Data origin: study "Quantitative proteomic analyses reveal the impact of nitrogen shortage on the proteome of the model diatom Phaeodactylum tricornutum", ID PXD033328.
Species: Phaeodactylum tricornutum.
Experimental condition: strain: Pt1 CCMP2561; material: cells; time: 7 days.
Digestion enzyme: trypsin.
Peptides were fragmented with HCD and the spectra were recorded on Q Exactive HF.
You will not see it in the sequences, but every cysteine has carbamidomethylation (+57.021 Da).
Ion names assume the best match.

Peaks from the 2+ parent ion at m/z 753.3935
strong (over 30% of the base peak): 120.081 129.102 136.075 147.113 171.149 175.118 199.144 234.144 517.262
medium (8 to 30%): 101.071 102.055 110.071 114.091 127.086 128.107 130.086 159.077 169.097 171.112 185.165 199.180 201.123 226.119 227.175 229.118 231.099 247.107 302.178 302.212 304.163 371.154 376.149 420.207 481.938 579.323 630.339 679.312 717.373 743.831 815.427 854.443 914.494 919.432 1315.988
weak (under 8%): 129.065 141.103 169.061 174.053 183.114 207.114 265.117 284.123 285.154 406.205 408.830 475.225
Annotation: y_1 at 147.113, y_2 at 234.144, y_4 at 420.207, y_5 at 517.262, y_6 at 630.339, y_8 at 815.427, y_9 at 914.494, b_2 at 199.144, y_1-H2O at 129.102, y_1-NH3 at 130.086, a_2 at 171.149, PA-CO internal at 141.103, PA internal at 169.097, VA internal at 171.112, EV-CO internal at 201.123, EV internal at 229.118, TE internal at 231.099, YT-H2O internal at 247.107, YT internal at 265.117, PAD internal at 284.123, VAN internal at 285.154, PADS internal at 371.154, imm(E) at 102.055, imm(Y) at 136.075
Candidate sequences:
* VVYTEVANLPADSK, 99%
Modified residues: none
Molecular formula: C67H108N16O23
Precursor mass error: -3.2 ppm
Matched intensity: 62%
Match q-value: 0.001